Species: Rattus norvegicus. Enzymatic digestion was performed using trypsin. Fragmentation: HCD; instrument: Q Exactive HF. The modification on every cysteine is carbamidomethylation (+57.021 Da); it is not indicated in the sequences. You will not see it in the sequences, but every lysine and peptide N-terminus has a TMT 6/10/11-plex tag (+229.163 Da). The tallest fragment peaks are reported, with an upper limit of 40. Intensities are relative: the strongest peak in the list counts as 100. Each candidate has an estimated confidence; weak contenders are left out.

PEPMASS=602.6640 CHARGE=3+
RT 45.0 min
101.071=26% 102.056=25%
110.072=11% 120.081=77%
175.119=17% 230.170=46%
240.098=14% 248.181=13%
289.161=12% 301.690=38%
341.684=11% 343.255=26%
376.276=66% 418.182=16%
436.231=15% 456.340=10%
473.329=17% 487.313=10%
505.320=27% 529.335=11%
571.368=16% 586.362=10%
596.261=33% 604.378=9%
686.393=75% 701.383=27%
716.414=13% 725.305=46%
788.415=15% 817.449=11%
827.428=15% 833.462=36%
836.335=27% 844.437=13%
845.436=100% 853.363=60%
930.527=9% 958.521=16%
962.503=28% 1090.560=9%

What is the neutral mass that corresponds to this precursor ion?
1804.970 Da = 3 × (m/z − 1.00728).

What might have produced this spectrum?
LLDDFEQNPEK 99%

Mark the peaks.
120.081 -> Imm-F, 686.393 -> b4, 376.276 -> y1, 230.170 -> tag ion, 301.690 -> y3++, 833.462 -> b5, 962.503 -> b6, 505.320 -> y2, 343.255 -> b1, 101.071 -> Imm-Q, 102.056 -> Imm-E, 571.368 -> b3, 716.414 -> y4, 487.313 -> y2-H2O, 456.340 -> b2, 1090.560 -> b7

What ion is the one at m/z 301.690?
Peak m/z 301.690 -> y3++: the last 3 residues (PEK), charge 2+.

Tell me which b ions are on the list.
b1, b2, b3, b4, b5, b6 and b7.

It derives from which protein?
Zinc finger FYVE domain-containing protein 16 (Zfyve16, D4ADF6), residues 15 to 25.